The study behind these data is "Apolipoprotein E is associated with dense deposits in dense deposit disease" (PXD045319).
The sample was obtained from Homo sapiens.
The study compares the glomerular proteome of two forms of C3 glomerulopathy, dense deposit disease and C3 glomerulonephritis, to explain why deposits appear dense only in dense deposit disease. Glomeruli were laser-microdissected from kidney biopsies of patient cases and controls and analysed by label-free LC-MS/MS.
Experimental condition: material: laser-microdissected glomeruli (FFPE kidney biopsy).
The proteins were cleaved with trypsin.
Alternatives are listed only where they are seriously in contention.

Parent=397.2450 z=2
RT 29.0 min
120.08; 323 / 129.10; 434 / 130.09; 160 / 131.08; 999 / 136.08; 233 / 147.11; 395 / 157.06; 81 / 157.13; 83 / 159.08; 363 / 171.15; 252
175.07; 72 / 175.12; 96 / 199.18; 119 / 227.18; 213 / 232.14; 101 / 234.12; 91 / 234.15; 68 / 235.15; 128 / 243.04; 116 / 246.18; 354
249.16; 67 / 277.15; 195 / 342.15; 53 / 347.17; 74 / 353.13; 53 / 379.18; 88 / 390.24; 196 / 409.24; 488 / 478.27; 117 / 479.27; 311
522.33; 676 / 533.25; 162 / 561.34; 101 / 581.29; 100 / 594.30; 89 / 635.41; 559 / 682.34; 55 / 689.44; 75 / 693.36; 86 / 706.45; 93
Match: SAILYVK
Chance of being right: 99%
Modifications: none
Share of listed intensity explained: 67%
Bond coverage: 6 of 6
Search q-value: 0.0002
Protein's organism: Homo sapiens
Ions assigned: y(1)-H2O (129.10) | y(1)-NH3 (130.09) | a(2) (131.08) | imm Y (136.08) | y(1) (147.11) | b(2) (159.08) | int(IL-CO) (199.18) | int(IL) (227.18) | y(2) (246.18) | int(LY-CO) (249.16) | int(LY) (277.15) | int(ILY) (390.24) | y(3) (409.24) | y(4) (522.33) | y(5) (635.41) | y(6) (706.45)